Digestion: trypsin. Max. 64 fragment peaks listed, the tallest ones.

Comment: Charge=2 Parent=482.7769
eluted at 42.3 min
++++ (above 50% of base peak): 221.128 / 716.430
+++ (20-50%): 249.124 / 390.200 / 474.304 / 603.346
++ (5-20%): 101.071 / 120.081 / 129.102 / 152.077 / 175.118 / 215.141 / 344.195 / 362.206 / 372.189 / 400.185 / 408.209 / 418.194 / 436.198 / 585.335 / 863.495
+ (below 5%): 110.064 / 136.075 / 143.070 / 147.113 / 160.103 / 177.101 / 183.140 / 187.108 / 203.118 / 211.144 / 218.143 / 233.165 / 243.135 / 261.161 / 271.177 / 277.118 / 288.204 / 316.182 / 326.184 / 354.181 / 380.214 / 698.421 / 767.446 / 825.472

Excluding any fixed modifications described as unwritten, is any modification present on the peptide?
No.

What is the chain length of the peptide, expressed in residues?
The peptide is 8 residues long.

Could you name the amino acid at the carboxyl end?
R, that is, arginine.

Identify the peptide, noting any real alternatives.
TFLESVIR (prob. 0.99)

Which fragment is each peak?
175.118 y1+ | 288.204 y2+ | 474.304 y4+ | 603.346 y5+ | 716.430 y6+ | 863.495 y7+ | 249.124 b2+ | 362.206 b3+ | 271.177 y2-NH3+ | 585.335 y5-H2O+ | 698.421 y6-H2O+ | 344.195 b3-H2O+ | 221.128 a2+ | 187.108 int SV | 215.141 int LE-CO | 233.165 int FL-CO | 243.135 int LE | 261.161 int FL | 372.189 int FLE-H2O | 390.200 int FLE | 120.081 imm(F)

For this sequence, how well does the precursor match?
Error in ppm: +0.3 (calculated m/z 482.7767).

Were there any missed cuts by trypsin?
No.

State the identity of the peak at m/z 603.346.
The annotation at m/z 603.346 is y5+, which stands for the last 5 residues (ESVIR), charge 1+.

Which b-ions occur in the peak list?
b2 and b3.